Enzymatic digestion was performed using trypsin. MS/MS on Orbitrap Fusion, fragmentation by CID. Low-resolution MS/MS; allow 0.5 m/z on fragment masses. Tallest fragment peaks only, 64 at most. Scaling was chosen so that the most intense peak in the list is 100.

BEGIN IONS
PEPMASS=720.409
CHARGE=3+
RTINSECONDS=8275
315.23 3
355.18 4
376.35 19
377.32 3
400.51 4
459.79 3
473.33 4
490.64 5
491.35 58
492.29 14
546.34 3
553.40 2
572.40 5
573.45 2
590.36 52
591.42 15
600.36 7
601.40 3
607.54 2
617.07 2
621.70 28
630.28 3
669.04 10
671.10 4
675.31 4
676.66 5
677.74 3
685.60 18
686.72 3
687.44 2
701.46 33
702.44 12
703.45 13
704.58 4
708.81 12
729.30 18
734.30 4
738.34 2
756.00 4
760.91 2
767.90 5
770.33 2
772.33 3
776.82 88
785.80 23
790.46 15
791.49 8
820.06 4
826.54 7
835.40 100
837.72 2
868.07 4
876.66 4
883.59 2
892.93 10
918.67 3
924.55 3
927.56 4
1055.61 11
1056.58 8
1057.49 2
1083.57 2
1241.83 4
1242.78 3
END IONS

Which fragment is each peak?
376.35 (y1) | 491.35 (y2) | 590.36 (y3) | 703.45 (y4) | 790.46 (y5) | 918.67 (y6) | 459.79 (y6(2+)) | 617.07 (y8(2+)) | 600.36 (b4) | 701.46 (b5) | 927.56 (b7) | 1055.61 (b8) | 621.70 (b9(2+)) | 685.60 (b10(2+)) | 729.30 (b11(2+)) | 785.80 (b12(2+)) | 835.40 (b13(2+)) | 892.93 (b14(2+)) | 473.33 (y2-H2O) | 776.82 (b12-H2O(2+)) | 377.32 (y1 isotope) | 492.29 (y2 isotope) | 591.42 (y3 isotope) | 601.40 (b4 isotope) | 702.44 (b5 isotope) | 704.58 (y4 isotope) | 791.49 (y5 isotope) | 1056.58 (b8 isotope)

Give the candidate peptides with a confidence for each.
#1 [+229.1629]-GISLTPEQWQSLVDK[+229.1629] | secure, 99%

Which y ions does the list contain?
y1, y2, y3, y4, y5, y6 and y8.

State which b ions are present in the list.
b4, b5, b7, b8, b9, b10, b11, b12, b13 and b14.

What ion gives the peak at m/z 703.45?
The signal at m/z 703.45 is annotated y4: the last 4 residues (LVDK), charge 1+.